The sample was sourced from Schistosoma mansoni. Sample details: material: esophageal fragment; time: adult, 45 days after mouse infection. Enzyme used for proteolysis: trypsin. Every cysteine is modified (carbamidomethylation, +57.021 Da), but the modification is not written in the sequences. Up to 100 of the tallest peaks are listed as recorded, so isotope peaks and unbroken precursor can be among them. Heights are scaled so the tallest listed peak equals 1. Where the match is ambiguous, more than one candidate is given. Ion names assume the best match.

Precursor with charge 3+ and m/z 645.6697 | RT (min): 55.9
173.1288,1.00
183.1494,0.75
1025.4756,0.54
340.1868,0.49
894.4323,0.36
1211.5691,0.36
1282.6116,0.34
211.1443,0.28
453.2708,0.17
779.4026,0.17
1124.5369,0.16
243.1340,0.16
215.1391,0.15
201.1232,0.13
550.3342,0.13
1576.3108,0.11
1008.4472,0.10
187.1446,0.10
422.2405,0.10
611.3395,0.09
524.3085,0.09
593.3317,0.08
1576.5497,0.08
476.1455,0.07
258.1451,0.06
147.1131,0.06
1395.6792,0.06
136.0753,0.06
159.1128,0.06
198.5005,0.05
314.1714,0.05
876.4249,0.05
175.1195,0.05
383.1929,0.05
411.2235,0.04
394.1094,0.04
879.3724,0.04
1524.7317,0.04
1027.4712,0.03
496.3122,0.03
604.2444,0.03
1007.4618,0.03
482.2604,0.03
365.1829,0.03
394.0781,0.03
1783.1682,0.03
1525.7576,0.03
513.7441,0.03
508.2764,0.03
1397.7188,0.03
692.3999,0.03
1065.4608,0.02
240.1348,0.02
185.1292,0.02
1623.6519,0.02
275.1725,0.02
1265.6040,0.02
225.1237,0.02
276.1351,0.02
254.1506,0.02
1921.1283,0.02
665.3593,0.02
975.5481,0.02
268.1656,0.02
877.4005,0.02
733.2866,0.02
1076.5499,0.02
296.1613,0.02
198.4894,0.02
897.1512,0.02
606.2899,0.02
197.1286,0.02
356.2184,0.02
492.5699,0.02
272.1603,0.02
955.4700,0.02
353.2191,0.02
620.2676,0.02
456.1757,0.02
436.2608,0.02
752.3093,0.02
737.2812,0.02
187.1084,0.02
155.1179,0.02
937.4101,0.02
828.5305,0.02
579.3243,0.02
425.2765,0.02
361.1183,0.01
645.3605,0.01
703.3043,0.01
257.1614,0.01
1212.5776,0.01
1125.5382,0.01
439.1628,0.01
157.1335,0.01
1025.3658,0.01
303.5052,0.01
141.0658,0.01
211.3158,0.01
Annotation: 173.13 a(2)+ | 183.15 PI-CO internal | 1025.48 y(8)+ | 340.19 PIE internal | 894.43 y(7)+ | 1211.57 y(10)+ | 1282.61 y(11)+ | 211.14 PI internal | 453.27 PIEL internal | 779.40 y(6)+ | 1124.54 y(9)+ | 243.13 IE internal | 215.14 IE-CO internal | 201.12 b(2)+ | 550.33 y(4)+ | 1008.45 y(8)-NH3+ | 422.24 y(3)+ | 611.34 PIELAS internal | 524.31 PIELA internal | 476.15 MDND internal | 258.15 y(2)-NH3+ | 147.11 y(1)+ | 1395.68 y(12)+ | 159.11 SV-CO internal | 314.17 ELA internal | 876.42 y(7)-H2O+ | 1524.73 y(13)+ | 1007.46 y(8)-H2O+ | 185.13 LA internal | 275.17 y(2)+ | 225.12 IE-H2O internal | 276.14 FQ internal | 254.15 LAS-H2O internal | 665.36 y(5)+ | 877.40 y(7)-NH3+ | 296.16 ELA-H2O internal | 606.29 y(10)++ | 197.13 VP internal | 356.22 IEL internal | 272.16 LAS internal | 187.11 SV internal | 361.12 MDN internal | 257.16 y(2)-H2O+ | 1212.58 y(10)+ M+1 | 1125.54 y(9)+ M+1 | 157.13 LA-CO internal
Rank 1: TVPIELASVMDNDKFQK
Reliability: 0.99
Molecular formula: C85H139N21O28S
Precursor mass error: +2.8 ppm
Bond coverage: 14 of 16
Protein's organism: Schistosoma mansoni
Measured neutral mass: 1933.987 Da